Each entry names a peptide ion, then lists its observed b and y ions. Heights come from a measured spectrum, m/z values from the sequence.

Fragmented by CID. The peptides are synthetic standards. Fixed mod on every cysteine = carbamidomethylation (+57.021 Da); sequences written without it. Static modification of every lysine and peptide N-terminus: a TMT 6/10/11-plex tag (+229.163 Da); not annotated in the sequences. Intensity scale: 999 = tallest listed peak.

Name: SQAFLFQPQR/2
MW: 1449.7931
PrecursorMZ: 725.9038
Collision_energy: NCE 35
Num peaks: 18
317.202 230 b1
338.182 10 y5++
400.230 350 y3
445.261 350 b2
516.298 340 b3
528.289 180 y4
567.806 20 y9++
663.366 549 b4
675.357 330 y5
776.450 669 b5
788.441 300 y6
923.519 589 b6
935.510 360 y7
1006.547 400 y8
1051.577 999 b7
1134.605 270 y9
1148.630 30 b8
1276.689 160 b9

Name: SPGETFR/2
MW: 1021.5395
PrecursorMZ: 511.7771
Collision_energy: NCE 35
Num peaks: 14
175.119 280 y1
305.153 130 y5++
317.202 569 b1
322.187 90 y2
353.680 20 y6++
414.255 10 b2
423.235 749 y3
471.276 120 b3
552.278 20 y4
600.319 979 b4
609.299 50 y5
701.367 599 b5
706.352 999 y6
848.435 360 b6

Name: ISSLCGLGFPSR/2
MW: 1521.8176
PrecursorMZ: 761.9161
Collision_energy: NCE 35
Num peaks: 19
343.254 280 b1
359.204 130 y3
430.286 140 b2
506.272 60 y4
517.318 180 b3
563.294 180 y5
630.402 160 b4
676.378 60 y6
733.399 200 y7
790.433 140 b5
847.455 240 b6
893.430 290 y8
960.539 270 b7
1006.514 160 y9
1017.560 410 b8
1093.546 270 y10
1164.628 509 b9
1180.578 999 y11
1348.713 100 b11

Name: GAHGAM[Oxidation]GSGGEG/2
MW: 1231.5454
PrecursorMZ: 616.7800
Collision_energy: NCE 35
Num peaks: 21
287.192 10 b1
358.229 30 b2
385.694 81 b6++
414.205 61 b7++
457.721 91 b8++
463.178 61 y6
473.688 10 y11++
486.232 111 b9++
495.288 161 b3
514.743 222 b10++
552.309 91 b4
579.264 999 b11++
610.214 40 y7
623.346 61 b5
738.272 50 y9
770.382 81 b6
827.403 40 b7
875.331 40 y10
914.435 10 b8
946.368 10 y11
1028.478 10 b10